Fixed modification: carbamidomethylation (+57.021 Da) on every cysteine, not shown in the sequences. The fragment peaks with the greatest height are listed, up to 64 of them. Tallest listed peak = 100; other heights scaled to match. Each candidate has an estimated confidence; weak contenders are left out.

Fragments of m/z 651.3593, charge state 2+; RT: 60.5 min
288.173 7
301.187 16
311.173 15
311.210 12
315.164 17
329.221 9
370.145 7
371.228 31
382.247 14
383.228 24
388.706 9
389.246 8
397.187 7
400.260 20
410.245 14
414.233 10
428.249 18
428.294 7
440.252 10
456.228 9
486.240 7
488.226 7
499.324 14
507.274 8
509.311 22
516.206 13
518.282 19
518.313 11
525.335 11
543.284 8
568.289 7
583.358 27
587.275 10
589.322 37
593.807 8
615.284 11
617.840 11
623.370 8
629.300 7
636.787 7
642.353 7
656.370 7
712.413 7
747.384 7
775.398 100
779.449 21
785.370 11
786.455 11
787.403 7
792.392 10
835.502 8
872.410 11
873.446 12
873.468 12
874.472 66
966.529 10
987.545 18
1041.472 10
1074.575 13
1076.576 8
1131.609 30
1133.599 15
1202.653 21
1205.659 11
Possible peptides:
- VAGSLVWAEELK [99%]
PTMs: none | Mass error: +1.0 ppm | Share of listed intensity explained: 46% | Bonds covered: 9 of 11 | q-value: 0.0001 | Order not shown by the fragments: E10-K12
Marked peaks:
y6: 775.40
y7: 874.47
y5: 589.32
y3-H2O: 371.23
y10: 1131.61
b6-H2O: 509.31
y11: 1202.65
y4: 518.28
b5: 428.25
y8: 987.55
b4: 315.16
b5-H2O: 410.25
WAEE internal: 516.21
y9: 1074.58
y3: 389.25
parent-H2O++: 642.35

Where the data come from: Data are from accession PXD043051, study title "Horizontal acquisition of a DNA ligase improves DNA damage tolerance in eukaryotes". Species: Adineta vaga. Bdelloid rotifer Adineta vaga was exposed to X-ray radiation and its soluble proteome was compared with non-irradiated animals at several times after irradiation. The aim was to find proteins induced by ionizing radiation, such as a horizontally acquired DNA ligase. Sample details: material: whole animal soluble protein extract. Protein cleavage by trypsin. Acquisition instrument: timsTOF Pro.